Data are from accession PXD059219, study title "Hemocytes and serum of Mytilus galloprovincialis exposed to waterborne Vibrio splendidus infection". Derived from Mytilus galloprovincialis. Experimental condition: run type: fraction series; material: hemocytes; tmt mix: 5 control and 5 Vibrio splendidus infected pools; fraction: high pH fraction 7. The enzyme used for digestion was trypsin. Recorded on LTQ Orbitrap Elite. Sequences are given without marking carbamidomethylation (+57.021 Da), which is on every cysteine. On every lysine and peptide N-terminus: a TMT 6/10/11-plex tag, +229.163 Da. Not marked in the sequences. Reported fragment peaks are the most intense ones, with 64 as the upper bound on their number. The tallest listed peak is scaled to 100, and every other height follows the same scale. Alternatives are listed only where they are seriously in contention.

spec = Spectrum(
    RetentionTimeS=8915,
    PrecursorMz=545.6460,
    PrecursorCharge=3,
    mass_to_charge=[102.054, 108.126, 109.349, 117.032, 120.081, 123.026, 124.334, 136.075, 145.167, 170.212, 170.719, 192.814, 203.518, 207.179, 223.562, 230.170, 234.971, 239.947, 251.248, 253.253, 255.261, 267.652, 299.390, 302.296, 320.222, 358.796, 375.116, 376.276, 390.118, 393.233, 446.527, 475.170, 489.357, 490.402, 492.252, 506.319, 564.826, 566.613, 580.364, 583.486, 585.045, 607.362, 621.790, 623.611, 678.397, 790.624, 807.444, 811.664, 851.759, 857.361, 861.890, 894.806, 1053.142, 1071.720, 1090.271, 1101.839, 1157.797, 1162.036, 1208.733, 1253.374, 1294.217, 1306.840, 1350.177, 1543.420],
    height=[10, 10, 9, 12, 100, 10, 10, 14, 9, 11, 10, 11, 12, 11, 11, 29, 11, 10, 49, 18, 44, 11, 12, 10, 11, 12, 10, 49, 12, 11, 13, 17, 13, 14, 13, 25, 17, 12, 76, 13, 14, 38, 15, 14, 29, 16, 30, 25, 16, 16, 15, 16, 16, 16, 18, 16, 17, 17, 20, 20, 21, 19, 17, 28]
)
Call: YLTAETFGFK - very high
Monoisotopic mass: 1633.9121 Da
Matched intensity: 33%
Bonds covered: 7 of 9
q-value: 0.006
Neutral mass: 1633.916 Da
Assignments:
E immonium	102.054
F immonium	120.081
Y immonium	136.075
whole tag	230.170
y_1	376.276
b_1	393.233
b_2	506.319
y_3	580.364
b_3	607.362
b_4	678.397
b_5	807.444